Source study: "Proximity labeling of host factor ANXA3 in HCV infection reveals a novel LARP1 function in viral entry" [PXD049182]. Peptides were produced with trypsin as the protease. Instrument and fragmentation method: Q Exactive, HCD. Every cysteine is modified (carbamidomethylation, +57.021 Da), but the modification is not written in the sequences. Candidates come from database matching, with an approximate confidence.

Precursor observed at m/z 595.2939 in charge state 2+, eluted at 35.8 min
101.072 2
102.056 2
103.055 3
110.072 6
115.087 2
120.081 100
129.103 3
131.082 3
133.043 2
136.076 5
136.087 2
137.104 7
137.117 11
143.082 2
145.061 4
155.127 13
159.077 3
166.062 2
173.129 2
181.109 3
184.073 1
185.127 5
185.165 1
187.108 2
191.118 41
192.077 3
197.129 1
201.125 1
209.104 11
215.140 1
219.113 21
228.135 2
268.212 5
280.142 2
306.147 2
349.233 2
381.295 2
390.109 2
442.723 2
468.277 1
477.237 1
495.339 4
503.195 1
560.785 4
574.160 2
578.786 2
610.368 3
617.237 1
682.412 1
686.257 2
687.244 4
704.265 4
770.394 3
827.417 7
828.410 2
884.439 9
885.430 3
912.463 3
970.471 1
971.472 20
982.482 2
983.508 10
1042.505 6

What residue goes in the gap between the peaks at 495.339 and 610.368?
The spacing comes out at 115.029. That corresponds to aspartate (D), residue mass 115.027.

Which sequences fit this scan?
{"FASGGCDNLIK[+8.0142]": 0.99}

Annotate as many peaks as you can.
120.081 is imm(F) | 131.082 is int(AS-CO) | 133.043 is imm(C(cam)) | 137.117 is y1-H2O | 145.061 is int(SG) | 155.127 is y1 | 159.077 is int(AS) | 191.118 is a2 | 219.113 is b2 | 228.135 is int(NL) | 268.212 is y2 | 306.147 is b3 | 381.295 is y3 | 390.109 is int(CDN) | 442.723 is y8^2+ | 477.237 is y9-H2O^2+ | 495.339 is y4 | 503.195 is int(CDNL) | 610.368 is y5 | 770.394 is y6 | 827.417 is y7 | 884.439 is y8 | 971.472 is y9 | 1042.505 is y10

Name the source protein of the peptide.
Protein SEC13 homolog (SEC13, P55735, Homo sapiens), residues 182 to 192.

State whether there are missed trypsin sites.
None.

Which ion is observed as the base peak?
The signal at m/z 120.081 is annotated imm(F): the immonium ion of phenylalanine.